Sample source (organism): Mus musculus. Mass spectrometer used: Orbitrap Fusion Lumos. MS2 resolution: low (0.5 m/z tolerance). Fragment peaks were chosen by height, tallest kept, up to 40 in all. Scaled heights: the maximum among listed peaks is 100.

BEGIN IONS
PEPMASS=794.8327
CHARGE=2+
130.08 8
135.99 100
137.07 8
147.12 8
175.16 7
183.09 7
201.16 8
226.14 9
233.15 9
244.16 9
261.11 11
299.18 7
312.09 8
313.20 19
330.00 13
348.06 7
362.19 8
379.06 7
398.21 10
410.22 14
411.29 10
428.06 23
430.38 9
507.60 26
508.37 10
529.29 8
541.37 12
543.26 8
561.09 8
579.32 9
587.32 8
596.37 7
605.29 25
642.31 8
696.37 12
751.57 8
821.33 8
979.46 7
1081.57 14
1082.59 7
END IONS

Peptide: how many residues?
Its length is 14 residues.

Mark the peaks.
147.12 (y1 +K), 244.16 (y2 +P), 411.29 (y3 +S[Phospho]), 508.37 (y4 +P), 605.29 (y5 +P), 1081.57 (b10), 313.20 (y3-H3PO4), 410.22 (y4-H3PO4), 587.32 (y5-H2O), 751.57 (y7-H3PO4), 696.37 (y13-H3PO4++), 226.14 (b3-H3PO4), 398.21 (b5-H3PO4), 529.29 (b6-H3PO4), 642.31 (b7-H3PO4), 1082.59 (b10 isotope)

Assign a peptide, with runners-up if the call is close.
VGS[Phospho]GDMLMLPPS[Phospho]PK
How sure: 99%

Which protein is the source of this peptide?
Brefeldin A-inhibited guanine nucleotide-exchange protein 3 (Arfgef3, Q3UGY8), residues 1973 to 1986.

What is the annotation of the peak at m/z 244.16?
The ion observed at m/z 244.16 is y2. It represents the last 2 residues (PK), charge 1+.

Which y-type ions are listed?
y1, y2, y3, y4 and y5.